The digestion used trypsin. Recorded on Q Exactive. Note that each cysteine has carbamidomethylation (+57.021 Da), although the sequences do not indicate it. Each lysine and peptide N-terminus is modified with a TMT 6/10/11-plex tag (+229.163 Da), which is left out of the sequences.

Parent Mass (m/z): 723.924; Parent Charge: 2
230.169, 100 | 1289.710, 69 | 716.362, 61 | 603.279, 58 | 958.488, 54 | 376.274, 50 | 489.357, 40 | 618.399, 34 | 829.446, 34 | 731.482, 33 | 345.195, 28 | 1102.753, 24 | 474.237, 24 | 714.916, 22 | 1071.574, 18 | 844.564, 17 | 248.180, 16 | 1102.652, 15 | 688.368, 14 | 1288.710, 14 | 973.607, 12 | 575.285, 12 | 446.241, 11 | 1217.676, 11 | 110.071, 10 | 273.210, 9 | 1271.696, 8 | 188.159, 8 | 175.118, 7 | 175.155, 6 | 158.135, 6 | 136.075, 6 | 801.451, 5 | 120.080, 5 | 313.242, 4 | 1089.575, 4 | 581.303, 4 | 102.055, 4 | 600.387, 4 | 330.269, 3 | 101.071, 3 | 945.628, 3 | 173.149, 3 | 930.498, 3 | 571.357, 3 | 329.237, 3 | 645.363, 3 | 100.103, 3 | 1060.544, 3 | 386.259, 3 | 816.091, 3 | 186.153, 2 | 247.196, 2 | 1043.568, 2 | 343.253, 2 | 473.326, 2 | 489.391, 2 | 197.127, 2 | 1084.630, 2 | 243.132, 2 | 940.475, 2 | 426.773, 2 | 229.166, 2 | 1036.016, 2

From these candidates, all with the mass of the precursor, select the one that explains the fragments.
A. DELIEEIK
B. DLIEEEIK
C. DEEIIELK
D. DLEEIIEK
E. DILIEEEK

Answer: C
For the b and y ions, the match counts are 10 for A, 9 for B, 14 for C, 8 for D and 5 for E.

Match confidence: firm, 99%
Ion assignments:
376.274  y1+
489.357  y2+
618.399  y3+
731.482  y4+
844.564  y5+
973.607  y6+
1102.652  y7+
345.195  b1+
474.237  b2+
603.279  b3+
716.362  b4+
829.446  b5+
958.488  b6+
1071.574  b7+
600.387  y3-H2O+
1084.630  y7-H2O+
940.475  b6-H2O+
446.241  a2+
575.285  a3+
688.368  a4+
801.451  a5+
930.498  a6+
714.916  p-H2O++
243.132  internal EI
102.055  E immonium
230.169  tag ion